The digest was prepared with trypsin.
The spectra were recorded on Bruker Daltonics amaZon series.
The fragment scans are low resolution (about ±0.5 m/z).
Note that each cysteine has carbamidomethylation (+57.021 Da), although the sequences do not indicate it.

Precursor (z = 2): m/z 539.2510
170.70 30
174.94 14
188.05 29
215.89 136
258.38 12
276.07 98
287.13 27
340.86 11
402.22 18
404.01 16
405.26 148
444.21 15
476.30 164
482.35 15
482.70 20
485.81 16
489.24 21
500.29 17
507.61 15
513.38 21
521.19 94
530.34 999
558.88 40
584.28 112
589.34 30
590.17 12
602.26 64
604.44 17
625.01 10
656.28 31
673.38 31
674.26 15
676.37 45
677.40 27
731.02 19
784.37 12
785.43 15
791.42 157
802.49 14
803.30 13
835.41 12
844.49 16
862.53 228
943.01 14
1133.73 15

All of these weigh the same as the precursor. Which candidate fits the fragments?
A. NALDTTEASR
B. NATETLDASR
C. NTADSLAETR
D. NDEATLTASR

Option C. Matched b and y ions stand at 2 for A, 4 for B, 16 for C and 2 for D.

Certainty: very strong
Peak labels: 276.07 y2, 405.26 y3, 476.30 y4, 589.34 y5, 676.37 y6, 791.42 y7, 862.53 y8, 287.13 b3, 489.24 b5, 602.26 b6, 673.38 b7, 584.28 b6-H2O, 656.28 b7-NH3, 188.05 a2, 530.34 prec-H2O++, 590.17 y5 isotope, 674.26 b7 isotope